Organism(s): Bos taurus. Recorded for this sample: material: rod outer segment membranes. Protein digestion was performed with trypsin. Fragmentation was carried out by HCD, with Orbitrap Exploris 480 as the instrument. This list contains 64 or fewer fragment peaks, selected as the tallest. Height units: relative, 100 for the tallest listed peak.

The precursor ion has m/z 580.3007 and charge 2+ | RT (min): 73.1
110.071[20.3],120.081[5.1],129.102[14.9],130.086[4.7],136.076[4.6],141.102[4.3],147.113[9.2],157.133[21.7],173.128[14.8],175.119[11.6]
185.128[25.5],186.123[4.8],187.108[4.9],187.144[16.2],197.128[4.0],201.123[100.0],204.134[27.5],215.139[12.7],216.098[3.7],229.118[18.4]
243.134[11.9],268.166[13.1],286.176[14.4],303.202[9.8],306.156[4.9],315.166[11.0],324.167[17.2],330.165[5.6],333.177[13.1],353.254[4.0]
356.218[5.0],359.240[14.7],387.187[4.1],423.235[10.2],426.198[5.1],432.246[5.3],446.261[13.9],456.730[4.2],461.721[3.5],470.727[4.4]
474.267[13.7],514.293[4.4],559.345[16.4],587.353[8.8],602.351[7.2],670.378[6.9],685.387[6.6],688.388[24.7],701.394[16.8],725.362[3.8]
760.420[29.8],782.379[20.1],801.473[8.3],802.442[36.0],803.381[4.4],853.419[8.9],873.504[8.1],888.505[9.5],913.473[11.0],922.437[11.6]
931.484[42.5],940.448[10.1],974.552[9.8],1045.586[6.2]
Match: DIETNLDAIR
Probability correct: 0.99
Alternatives: none close
Modified residues: none
Precursor error: -1.1 ppm
Intensity explained: 34%
Bond coverage: 7 of 9
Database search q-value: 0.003
Source protein: Retinal-specific phospholipid-transporting ATPase ABCA4 (ABCA4, F1MWM0)
Observed mass: 1158.587 Da
Order not fixed by the main ion series: D1-I2, A8-I9
Ion assignments:
* 175.119 = y1
* 359.240 = y3
* 474.267 = y4
* 587.353 = y5
* 701.394 = y6
* 802.442 = y7
* 931.484 = y8
* 229.118 = b2
* 913.473 = y8-H2O
* 201.123 = a2
* 330.165 = a3
Probably co-isolated: VSHVSTGGGASLELLEGK (3+, m/z 580.98): y1 147.113, b2 187.108, y2 204.134, b3 324.167, y3 333.177, b4 423.235, y4 446.261, y5 559.345, y6 688.388, b8 725.362, b9 782.379, y7 801.473, b10 853.419, y8 888.505, b11 940.448